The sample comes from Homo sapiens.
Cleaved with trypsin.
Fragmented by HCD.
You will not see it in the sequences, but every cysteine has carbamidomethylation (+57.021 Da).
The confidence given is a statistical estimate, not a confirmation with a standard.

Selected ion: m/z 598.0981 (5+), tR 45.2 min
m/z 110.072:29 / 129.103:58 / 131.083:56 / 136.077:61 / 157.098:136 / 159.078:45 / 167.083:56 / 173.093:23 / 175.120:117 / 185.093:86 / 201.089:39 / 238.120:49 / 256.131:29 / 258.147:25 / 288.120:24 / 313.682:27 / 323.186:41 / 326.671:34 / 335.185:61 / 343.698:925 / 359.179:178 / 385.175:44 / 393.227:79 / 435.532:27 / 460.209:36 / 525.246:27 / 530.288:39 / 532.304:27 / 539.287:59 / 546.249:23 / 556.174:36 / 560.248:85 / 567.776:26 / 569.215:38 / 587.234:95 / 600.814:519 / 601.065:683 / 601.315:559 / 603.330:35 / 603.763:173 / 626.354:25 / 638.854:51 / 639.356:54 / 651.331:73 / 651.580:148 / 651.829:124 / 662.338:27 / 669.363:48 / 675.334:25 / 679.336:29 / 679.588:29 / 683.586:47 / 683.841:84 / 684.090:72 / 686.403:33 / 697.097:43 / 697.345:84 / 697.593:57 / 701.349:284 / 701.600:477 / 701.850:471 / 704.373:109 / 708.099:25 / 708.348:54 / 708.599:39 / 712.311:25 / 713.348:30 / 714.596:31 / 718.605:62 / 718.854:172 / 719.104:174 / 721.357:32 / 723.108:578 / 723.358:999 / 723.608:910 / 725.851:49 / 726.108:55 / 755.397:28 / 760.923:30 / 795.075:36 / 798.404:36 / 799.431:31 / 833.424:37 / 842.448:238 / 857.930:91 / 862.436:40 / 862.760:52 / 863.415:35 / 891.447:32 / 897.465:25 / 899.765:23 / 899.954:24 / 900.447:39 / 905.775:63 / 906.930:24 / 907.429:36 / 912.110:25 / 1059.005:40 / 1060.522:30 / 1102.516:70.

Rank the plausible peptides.
PSAESDMGTRRDYIMAKYVEHRFAR
Conf.: 0.99

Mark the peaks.
110.072	H immonium
136.077	Y immonium
157.098	a_2
167.083	b_2-H2O
175.120	y_1
185.093	b_2
238.120	b_3-H2O
256.131	b_3
288.120	internal SAE
335.185	y_5-NH3++
343.698	y_5++
385.175	b_4
393.227	y_3
532.304	y_4-NH3
539.287	y_8++
587.234	b_6
603.330	y_9++
638.854	y_10++
639.356	y_10++ iso1
669.363	y_5-NH3
704.373	y_11++
760.923	y_12++
798.404	y_6-NH3
842.448	y_13++
891.447	y_14-NH3++

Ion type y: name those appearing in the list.
y1, y3, y5, y8, y9, y10, y11, y12 and y13.